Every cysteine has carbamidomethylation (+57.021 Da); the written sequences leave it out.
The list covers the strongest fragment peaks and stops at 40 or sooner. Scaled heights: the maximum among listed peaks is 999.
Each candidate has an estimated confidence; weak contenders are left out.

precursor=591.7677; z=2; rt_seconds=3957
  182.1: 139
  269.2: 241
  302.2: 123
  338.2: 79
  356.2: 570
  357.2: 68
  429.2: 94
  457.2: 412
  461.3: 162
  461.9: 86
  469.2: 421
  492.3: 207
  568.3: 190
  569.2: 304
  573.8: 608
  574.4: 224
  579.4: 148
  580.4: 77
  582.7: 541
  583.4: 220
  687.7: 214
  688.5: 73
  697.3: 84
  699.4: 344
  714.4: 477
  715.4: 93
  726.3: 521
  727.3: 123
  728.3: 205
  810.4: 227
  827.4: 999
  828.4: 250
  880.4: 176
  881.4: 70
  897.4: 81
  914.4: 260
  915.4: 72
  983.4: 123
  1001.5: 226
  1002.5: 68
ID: DNNIEQISSY
Confidence in the match: almost certain, 99%
Modified residues: none
Formula: C49H75N13O21
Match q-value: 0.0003
From protein: Keratin, type I cytoskeletal 10 (KRT10, P13645)
Residues: 352-361
Protein's organism: Homo sapiens
Measured neutral mass: 1181.521 Da
Termini: one end was not made by the enzyme
Order not shown by the fragments: D1-I4, E5-Q6
Assignments: 182.1 = y1 | 269.2 = y2 | 338.2 = y3-H2O | 356.2 = y3 | 357.2 = y3 iso1 | 429.2 = a4 | 457.2 = b4 | 469.2 = y4 | 568.3 = b5-H2O | 569.2 = b5-NH3 | 579.4 = y5-H2O | 582.7 = p-H2O(2+) | 697.3 = b6-NH3 | 714.4 = b6 | 715.4 = b6 iso1 | 726.3 = y6 | 727.3 = y6 iso1 | 810.4 = b7-NH3 | 827.4 = b7 | 828.4 = b7 iso1 | 897.4 = b8-NH3 | 914.4 = b8 | 915.4 = b8 iso1 | 983.4 = b9-H2O | 1001.5 = b9 | 1002.5 = b9 iso1

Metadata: The sample is from Homo sapiens. Recorded for this sample: method: Orbitrap Fusion Lumos, chymotrypsin digest, CID. The peptides result from digestion with chymotrypsin. Method used for fragmentation: CID. Fragment m/z values are accurate only to about 0.5.